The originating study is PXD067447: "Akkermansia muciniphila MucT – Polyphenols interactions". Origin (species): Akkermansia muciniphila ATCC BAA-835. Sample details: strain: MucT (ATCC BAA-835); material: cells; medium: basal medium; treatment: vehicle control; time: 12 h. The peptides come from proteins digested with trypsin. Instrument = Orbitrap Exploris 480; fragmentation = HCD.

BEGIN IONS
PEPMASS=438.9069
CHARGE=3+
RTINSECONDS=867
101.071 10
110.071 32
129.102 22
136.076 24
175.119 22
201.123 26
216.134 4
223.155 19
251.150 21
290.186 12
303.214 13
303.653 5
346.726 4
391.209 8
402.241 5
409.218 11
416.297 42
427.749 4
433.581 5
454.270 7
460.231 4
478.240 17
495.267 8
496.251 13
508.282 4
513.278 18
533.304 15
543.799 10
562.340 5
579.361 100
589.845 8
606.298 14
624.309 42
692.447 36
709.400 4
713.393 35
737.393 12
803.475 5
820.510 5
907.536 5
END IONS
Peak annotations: {"imm Q": 101.071, "y1+": 175.119, "a2+": 201.123, "y9++": 508.282, "y10++": 543.799, "y6+": 713.393}
Best hit: DLASSKPELQAR (probable)
Chemical formula: C55H95N17O20
Theoretical neutral mass: 1313.6939 Da
Matched intensity: 16%
Protein: Sulfatase (Amuc_0451, B2UNH7)
Order taken from the database: D1-L2, S4-K6, P7-A11
Likely also present: HLGTSQIYLKR (3+, m/z 439.26): b2+ 251.150, y2+ 303.214, b4+ 409.218, y3+ 416.297, b5+ 496.251, y4+ 579.361, b6+ 624.309, y5+ 692.447, b7+ 737.393, y6+ 820.510, y7+ 907.536